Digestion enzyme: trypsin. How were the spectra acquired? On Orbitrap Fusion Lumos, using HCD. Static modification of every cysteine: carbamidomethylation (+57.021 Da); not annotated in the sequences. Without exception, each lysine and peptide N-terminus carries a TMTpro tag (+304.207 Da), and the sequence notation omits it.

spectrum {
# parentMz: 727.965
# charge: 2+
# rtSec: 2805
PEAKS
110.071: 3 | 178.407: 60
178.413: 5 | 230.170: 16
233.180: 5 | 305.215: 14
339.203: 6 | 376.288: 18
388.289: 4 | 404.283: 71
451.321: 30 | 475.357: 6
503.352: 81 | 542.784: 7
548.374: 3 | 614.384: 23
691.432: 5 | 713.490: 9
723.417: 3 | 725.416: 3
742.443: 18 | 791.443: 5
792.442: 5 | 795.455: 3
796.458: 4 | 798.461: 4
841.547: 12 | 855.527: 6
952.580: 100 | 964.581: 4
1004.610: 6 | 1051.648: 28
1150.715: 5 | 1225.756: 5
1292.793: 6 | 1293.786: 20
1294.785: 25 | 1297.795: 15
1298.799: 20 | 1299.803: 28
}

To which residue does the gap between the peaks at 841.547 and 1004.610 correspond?
The difference is 163.063, which corresponds to tyrosine (Y), residue mass 163.063.

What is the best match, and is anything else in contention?
VVPLQYK
Probability: 0.99

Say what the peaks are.
  451.321 y1+
  614.384 y2+
  742.443 y3+
  855.527 y4+
  952.580 y5+
  1051.648 y6+
  404.283 b1+
  503.352 b2+
  713.490 b4+
  841.547 b5+
  1004.610 b6+
  725.416 y3-NH3+
  376.288 a1+
  475.357 a2+
  339.203 int PLQ
  305.215 whole tag

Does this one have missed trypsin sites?
None were missed.